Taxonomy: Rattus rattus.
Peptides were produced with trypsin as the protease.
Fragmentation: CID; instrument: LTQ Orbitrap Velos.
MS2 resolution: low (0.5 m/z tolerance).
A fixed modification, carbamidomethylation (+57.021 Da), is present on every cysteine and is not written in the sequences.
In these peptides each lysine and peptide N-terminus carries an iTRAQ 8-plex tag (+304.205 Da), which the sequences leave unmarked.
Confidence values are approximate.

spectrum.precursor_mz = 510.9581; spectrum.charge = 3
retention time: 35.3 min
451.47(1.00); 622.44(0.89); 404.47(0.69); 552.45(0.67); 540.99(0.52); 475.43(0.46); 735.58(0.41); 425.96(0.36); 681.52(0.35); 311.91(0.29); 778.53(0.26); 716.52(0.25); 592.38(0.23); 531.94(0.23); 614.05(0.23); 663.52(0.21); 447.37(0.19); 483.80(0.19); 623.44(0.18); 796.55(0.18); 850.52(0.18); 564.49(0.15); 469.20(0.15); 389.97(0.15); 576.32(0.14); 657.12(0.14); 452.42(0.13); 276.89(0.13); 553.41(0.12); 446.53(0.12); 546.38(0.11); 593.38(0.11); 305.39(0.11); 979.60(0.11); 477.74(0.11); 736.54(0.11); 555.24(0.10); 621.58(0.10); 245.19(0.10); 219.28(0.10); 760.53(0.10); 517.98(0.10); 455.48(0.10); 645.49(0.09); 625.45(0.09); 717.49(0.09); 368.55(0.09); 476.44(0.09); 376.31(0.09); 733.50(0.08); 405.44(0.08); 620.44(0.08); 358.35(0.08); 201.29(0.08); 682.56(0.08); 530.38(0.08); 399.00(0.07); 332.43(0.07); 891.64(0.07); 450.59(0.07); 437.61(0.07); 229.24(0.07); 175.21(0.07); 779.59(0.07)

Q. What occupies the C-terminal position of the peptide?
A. Residue: lysine (K).

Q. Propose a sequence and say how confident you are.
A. VAM(ox)IDETK (prob. 0.99)

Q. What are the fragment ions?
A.
m/z 451.47: y1
m/z 622.44: b3
m/z 404.47: b1
m/z 552.45: y2
m/z 540.99: b7²⁺
m/z 475.43: b2
m/z 735.58: b4
m/z 425.96: b5²⁺
m/z 681.52: y3
m/z 778.53: y4-H2O
m/z 531.94: b7-H2O²⁺
m/z 663.52: y3-H2O
m/z 623.44: b3 isotope
m/z 796.55: y4
m/z 850.52: b5
m/z 564.49: y7²⁺
m/z 389.97: y4-H2O²⁺
m/z 452.42: y1 isotope
m/z 276.89: y2²⁺
m/z 553.41: y2 isotope
m/z 446.53: y5-H2O²⁺
m/z 979.60: b6
m/z 736.54: b4 isotope
m/z 455.48: y5²⁺
m/z 368.55: b4²⁺
m/z 476.44: b2 isotope
m/z 376.31: a1
m/z 405.44: b1 isotope
m/z 682.56: y3 isotope
m/z 399.00: y4²⁺
m/z 891.64: y5-H2O
m/z 779.59: y4-H2O isotope

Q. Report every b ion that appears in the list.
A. b1, b2, b3, b4, b5, b6 and b7.

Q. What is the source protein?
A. MICOS complex subunit Mic60 (Immt, Q3KR86, Rattus norvegicus), residues 597 to 604.

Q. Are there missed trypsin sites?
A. No, none.